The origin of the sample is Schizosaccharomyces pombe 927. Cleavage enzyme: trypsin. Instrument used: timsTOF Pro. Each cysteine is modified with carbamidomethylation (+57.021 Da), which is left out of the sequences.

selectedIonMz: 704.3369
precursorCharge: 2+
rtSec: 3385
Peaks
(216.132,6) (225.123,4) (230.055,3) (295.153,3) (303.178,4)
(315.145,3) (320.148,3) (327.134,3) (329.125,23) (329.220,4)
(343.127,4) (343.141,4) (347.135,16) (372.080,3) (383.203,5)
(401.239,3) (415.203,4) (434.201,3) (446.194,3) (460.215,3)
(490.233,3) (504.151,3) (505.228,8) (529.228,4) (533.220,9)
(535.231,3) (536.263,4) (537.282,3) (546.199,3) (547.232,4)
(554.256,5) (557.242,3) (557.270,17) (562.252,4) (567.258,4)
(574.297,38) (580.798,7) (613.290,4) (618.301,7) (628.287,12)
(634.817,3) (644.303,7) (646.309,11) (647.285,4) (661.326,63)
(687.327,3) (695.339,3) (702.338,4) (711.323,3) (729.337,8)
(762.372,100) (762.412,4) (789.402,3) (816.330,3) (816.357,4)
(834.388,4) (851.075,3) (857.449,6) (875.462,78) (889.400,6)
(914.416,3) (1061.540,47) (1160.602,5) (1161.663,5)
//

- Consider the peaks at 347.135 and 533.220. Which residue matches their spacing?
  Spacing 186.085 -> tryptophan (W), residue mass 186.079.

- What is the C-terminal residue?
  R = arginine.

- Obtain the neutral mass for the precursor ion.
  1406.659 Da, the result of (m/z minus 1.00728) times 2.

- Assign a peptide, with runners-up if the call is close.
  CSVWLTSPSSQR
Match probability: 0.99
Other contenders: none

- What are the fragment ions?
  y2 303.178
y5 574.297
y6 661.326
y7 762.372
y8 875.462
y9 1061.540
y10 1160.602
y10^2 580.798
b3 347.135
b4 533.220
b5 646.309
b7 834.388
y4-17 460.215
y5-17 557.270
y6-17 644.303
y8-18 857.449
b3-18 329.125
b5-18 628.287
b6-18 729.337
b7-18 816.357
a4 505.228
precursor-18^2 695.339

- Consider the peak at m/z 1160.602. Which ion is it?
  What appears at m/z 1160.602 is y10, namely the last 10 residues (VWLTSPSSQR), charge 1+.